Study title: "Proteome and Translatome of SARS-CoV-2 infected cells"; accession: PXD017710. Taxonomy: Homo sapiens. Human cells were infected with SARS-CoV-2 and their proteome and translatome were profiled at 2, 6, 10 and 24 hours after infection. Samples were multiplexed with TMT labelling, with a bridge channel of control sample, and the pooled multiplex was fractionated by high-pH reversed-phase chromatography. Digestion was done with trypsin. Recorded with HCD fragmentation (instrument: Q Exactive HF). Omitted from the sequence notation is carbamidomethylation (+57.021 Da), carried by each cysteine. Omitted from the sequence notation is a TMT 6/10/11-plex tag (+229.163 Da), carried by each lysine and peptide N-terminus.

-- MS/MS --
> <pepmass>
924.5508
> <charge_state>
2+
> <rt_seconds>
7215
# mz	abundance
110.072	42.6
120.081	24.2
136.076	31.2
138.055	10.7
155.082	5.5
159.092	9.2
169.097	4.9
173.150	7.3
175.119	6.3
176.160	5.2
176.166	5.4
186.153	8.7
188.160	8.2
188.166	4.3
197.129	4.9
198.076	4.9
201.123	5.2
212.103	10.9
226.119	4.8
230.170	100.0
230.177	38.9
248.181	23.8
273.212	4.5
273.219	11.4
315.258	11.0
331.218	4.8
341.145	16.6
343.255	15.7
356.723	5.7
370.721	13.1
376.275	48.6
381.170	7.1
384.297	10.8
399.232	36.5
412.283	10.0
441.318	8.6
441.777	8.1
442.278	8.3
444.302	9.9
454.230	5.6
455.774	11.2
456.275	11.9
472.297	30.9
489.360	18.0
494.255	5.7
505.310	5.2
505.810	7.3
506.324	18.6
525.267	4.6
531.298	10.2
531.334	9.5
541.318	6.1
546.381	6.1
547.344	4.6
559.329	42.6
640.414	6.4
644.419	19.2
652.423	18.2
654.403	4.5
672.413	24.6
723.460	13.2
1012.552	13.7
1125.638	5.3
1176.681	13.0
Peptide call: LESLPNEIAYLK (99%)
Formula: C80[13C]8H144N16[15N]2O24 | Monoisotopic mass: 1847.0810 Da | Mass error: +3.3 ppm | Bonds covered: 9 of 11 | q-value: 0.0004 | Organism: Homo sapiens | Residues the ladder does not order: P5-E7
Peak assignments:
ion	m/z
y1	376.275
y2	489.360
y3	652.423
y4	723.460
y8	1176.681
b1	343.255
b2	472.297
b3	559.329
b4	672.413
b7	1012.552
b8	1125.638
b3-H2O	541.318
b4-H2O	654.403
a1	315.258
a2	444.302
a3	531.334
a4	644.419
internal PNE	341.145
internal LPNE	454.230
internal PNEIA	525.267
imm Y	136.076
intact tag	230.170